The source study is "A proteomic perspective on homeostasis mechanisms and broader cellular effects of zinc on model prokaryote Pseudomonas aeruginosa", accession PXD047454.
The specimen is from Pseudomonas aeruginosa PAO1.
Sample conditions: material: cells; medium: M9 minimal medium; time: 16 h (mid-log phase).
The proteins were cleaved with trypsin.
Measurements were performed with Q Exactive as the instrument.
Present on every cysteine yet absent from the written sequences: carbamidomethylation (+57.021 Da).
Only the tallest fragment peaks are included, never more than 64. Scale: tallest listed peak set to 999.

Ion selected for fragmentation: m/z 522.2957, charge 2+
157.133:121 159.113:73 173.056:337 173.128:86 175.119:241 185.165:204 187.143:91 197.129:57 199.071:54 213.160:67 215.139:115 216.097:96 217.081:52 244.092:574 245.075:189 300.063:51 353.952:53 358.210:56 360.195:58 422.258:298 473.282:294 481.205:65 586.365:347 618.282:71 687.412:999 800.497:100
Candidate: DGAITILQGR
Estimated confidence: 0.99
Elemental formula: C44H78N14O15 | Theoretical neutral mass: 1042.5771 Da | Precursor mass error: -0.2 ppm | Share of listed intensity explained: 70% | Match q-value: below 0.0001 | Protein: Probable oxidoreductase (PA0364, Q9I6D0) | Residues: 92-101 | Neutral mass: 1042.577 Da | Residues whose order the peaks leave open: D1-G2, Q8-G9
Annotated peaks: 173.056 -> b2, 175.119 -> y1, 187.143 -> internal-IT-CO, 197.129 -> internal-IT-H2O, 215.139 -> internal-IT, 216.097 -> a3, 244.092 -> b3, 360.195 -> y3, 473.282 -> y4, 586.365 -> y5, 687.412 -> y6, 800.497 -> y7